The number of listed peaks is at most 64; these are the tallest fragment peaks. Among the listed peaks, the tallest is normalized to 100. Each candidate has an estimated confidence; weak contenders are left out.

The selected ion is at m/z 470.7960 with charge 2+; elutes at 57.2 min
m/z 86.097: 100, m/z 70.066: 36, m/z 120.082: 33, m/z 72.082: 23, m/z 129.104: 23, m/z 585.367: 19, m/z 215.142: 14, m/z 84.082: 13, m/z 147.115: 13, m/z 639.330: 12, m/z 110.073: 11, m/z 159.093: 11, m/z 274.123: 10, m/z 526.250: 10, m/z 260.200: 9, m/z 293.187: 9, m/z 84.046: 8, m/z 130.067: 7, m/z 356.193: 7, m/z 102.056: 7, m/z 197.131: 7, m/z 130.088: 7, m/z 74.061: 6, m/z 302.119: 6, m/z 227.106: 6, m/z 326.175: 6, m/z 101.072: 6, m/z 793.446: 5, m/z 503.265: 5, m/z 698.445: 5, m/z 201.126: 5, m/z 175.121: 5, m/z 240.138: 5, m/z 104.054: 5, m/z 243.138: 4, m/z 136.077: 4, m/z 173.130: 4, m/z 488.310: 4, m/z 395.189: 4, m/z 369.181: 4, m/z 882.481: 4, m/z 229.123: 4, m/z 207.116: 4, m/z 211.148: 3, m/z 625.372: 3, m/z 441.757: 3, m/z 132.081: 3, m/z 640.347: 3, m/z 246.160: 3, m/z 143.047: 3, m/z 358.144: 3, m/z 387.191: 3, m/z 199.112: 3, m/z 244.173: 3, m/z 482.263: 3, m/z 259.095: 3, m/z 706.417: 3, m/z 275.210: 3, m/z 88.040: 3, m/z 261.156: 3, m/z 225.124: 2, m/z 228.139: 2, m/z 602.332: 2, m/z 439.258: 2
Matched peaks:
y1 +K 147.115
y2 +L 260.200
y4 +EV 488.310
y5 +P 585.367
y5 2+ 293.187
y6 +L 698.445
b2 +EI 243.138
y1-H2O 129.104
y1-NH3 130.088
b2-H2O 225.124
a1 102.056
a2 215.142
internal EV-CO 201.126
internal LP 211.148
internal PE 227.106
internal EV 229.123
internal PEV 326.175
internal LPEV 439.258
imm P 70.066
imm V 72.082
imm E-H2O 84.046
imm K-NH3 84.082
imm L/I 86.097
Sequence: EILPEVLK
Reliability: secure
Other contenders: n/a
Mods: none; Matched intensity: 59%; Bond coverage: 5 of 7; From protein: Myb-binding protein 1A (MYBBP1A, Q9BQG0); Position in protein: 195-202; Species: Homo sapiens; Precursor neutral mass: 939.577 Da; Cleavage: one end was not made by the enzyme

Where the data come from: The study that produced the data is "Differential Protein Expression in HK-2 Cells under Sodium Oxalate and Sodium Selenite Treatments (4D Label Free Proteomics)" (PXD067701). Sample organism: Homo sapiens. Sample details: strain: HK-2; material: cells. The proteins underwent trypsin digestion. Fragmentation was carried out by HCD, with Q Exactive as the instrument.